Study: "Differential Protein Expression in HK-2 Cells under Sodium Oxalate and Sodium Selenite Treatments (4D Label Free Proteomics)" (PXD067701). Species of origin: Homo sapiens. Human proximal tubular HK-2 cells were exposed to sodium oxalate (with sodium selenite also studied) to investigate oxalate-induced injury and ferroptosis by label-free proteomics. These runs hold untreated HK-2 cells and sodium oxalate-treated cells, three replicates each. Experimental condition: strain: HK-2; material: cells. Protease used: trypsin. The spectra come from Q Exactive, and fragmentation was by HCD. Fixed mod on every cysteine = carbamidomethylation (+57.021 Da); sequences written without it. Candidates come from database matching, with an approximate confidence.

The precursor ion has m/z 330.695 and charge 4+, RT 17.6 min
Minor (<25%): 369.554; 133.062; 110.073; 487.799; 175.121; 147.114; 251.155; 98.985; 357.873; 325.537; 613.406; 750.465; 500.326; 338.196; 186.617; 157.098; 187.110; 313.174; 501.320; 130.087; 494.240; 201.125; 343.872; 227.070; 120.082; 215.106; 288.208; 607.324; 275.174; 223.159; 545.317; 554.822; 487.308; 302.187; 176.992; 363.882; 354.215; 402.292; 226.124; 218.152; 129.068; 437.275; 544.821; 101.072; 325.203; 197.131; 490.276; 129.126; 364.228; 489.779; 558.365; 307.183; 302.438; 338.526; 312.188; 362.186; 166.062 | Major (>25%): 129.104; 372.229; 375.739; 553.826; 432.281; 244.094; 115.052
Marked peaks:
ion	m/z
y1-H2O	129.10
y4	372.23
y7^2	375.74
y10^2	553.83
y8^2	432.28
DQ internal	244.09
b2	115.05
y10^3	369.55
Imm-H	110.07
y9-NH3^2	487.80
y1	147.11
IH internal	251.16
y6	613.41
y7	750.47
y5	500.33
y4^2	186.62
GV internal	157.10
VD-CO internal	187.11
y1-NH3	130.09
DQIH internal	494.24
y2-NH3	201.13
VD internal	215.11
y3	275.17
IH-CO internal	223.16
y10-NH3^2	545.32
y4-H2O	354.22
y2	218.15
GA internal	129.07
y10-H2O^2	544.82
Imm-Q	101.07
Best candidate: GGVDQIHIKPGAK
How sure: 99%
Not ruled out: none found
PTMs: none; Theoretical neutral mass: 1318.7357 Da; Explained intensity: 70%; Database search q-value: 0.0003; Source protein: rRNA 2'-O-methyltransferase fibrillarin (FBL, P22087); Species: Homo sapiens; Observed mass: 1318.751 Da; Cleavage: one end was not made by the enzyme